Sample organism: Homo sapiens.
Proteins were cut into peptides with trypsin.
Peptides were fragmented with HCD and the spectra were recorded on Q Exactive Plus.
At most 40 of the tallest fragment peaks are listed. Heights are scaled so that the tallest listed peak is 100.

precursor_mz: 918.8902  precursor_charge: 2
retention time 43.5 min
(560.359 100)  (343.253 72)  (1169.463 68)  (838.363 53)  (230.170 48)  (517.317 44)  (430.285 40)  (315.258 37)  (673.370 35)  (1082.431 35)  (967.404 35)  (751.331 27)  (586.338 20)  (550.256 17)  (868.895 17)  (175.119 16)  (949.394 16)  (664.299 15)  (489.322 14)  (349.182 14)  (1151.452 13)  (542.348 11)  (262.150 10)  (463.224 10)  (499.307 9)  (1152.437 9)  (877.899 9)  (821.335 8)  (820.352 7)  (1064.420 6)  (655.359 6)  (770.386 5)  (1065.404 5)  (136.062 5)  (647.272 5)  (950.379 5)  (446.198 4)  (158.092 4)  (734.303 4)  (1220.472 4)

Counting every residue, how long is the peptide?
It contains 15 residues.

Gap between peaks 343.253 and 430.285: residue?
The residue mass of serine (S) is 87.032, which matches the gap of 87.032.

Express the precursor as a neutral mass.
With 1.00728 as the proton mass, (m/z − 1.00728) × 2 = 1835.766 Da.

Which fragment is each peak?
y1 = 175.119, y2 = 262.150, y3 = 349.182, y4 = 463.224, y5 = 550.256, y6 = 664.299, y7 = 751.331, y8 = 838.363, y9 = 967.404, y10 = 1082.431, y11 = 1169.463, b1 = 343.253, b2 = 430.285, b3 = 517.317, y1-NH3 = 158.092, y4-NH3 = 446.198, y6-NH3 = 647.272, y7-NH3 = 734.303, y8-H2O = 820.352, y8-NH3 = 821.335, y9-H2O = 949.394, y9-NH3 = 950.379, y10-H2O = 1064.420, y10-NH3 = 1065.404, y11-H2O = 1151.452, y11-NH3 = 1152.437, b3-H2O = 499.307, a1 = 315.258, a3 = 489.322, tag ion = 230.170

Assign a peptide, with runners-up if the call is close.
(+229.16)-ISSC(+47.98)SDESSNSNSSR
Posterior probability: 90%
Other candidates: nothing close

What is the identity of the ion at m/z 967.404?
Peak m/z 967.404 -> y9: the last 9 residues (ESSNSNSSR), charge 1+.

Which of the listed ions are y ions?
y1, y2, y3, y4, y5, y6, y7, y8, y9, y10 and y11.

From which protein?
Ankyrin repeat domain-containing protein 17 (ANKRD17, O75179), residues 1619 to 1633.

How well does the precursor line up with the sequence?
Referenced to the computed m/z of 918.8894, the error is +0.9 ppm.